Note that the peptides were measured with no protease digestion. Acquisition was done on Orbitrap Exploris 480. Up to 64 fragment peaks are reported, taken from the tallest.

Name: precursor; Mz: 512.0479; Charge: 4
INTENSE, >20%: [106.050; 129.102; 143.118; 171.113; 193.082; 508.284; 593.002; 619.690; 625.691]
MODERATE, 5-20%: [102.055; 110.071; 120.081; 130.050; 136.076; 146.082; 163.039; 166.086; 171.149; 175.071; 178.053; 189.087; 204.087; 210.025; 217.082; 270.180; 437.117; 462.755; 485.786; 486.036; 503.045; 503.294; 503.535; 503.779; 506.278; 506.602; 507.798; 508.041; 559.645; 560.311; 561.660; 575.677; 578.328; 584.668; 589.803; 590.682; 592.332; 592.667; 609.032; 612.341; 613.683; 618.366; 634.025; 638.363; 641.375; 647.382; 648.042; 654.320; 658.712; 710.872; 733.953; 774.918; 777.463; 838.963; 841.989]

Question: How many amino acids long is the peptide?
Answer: A total of 19 residues.

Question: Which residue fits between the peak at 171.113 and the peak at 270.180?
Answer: The residue mass of valine (V) is 99.068, which matches the gap of 99.067.

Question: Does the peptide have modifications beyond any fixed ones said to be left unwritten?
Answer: Nope.

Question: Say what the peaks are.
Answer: 106.050 = y(1) +S, 193.082 = y(2) +S, 589.803 = y(11)(2+), 654.320 = y(12)(2+) +E, 710.872 = y(13)(2+) +I, 774.918 = y(14)(2+) +K, 838.963 = y(15)(2+) +K, 559.645 = y(15)(3+), 592.667 = y(16)(3+) +V, 625.691 = y(17)(3+) +V, 658.712 = y(18)(3+) +V, 171.113 = b(2) +AV, 270.180 = b(3) +V, 618.366 = b(17)(3+), 647.382 = b(18)(3+) +S, 175.071 = y(2)-H2O, 143.118 = a(2), 189.087 = internal SE-CO, 217.082 = internal SE, 102.055 = E immonium, 593.002 = y(16)(3+) isotope

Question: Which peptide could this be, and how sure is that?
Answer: AVVVKKIETRDGKLVSESS
Confidence in the match: very high

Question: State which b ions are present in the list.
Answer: b2, b3, b17 and b18.

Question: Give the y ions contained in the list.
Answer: y1, y2, y11, y12, y13, y14, y15, y16, y17 and y18.

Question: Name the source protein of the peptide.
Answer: Keratin, type II cytoskeletal 8 (KRT8, P05787), residues 460 to 478.